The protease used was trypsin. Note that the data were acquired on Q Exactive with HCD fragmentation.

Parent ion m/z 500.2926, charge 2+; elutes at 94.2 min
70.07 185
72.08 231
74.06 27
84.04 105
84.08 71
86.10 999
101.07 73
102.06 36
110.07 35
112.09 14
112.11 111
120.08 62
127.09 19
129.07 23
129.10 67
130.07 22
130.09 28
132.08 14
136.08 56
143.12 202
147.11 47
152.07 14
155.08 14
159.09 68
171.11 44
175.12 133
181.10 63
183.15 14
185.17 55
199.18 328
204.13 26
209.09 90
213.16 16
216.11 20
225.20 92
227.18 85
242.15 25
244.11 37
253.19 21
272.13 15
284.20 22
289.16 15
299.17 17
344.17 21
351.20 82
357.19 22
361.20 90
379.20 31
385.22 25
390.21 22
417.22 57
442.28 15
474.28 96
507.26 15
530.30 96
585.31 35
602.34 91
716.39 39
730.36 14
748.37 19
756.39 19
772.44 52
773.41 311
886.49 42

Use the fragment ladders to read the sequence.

With a charge of 2+, the precursor at m/z 500.2926 amounts to 998.571 Da as a neutral molecule.

The y-ion series, read from the C-terminus, with a start of 19.018 (water plus a proton):
y1 175.12: +156.10 = R
y2 289.16: +114.04 = N
y3 417.22: +128.06 = Q
y4 530.30: +113.08 = L/I
y5 716.39: +186.09 = W
y6 773.41: +57.02 = G
y7 886.49: +113.08 = L/I
Last y -> MH+ (whole peptide): 113.09 = L/I

The b series is read from the N-terminus and starts from a proton (1.007):
b2 227.18: +226.17 = a gap consistent with L/I + L/I
b3 284.20: +57.02 = G

Calculated mass 998.566 Da; matched peptide LLGWIQNR. The steps do not tell L from I, so the letters chosen there are not shown by the ladders.

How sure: confident
Peak assignments: [(84.04, "imm. Q-NH3"), (86.10, "imm. L/I"), (101.07, "imm. Q"), (112.09, "imm. R-NH3"), (143.12, "internal LG-CO"), (159.09, "imm. W"), (171.11, "internal LG"), (175.12, "y1"), (199.18, "a2"), (216.11, "internal GW-CO"), (227.18, "b2"), (242.15, "internal IQ"), (244.11, "internal GW"), (284.20, "b3"), (289.16, "y2"), (357.19, "internal LGW"), (417.22, "y3"), (530.30, "y4"), (716.39, "y5"), (773.41, "y6"), (886.49, "y7")]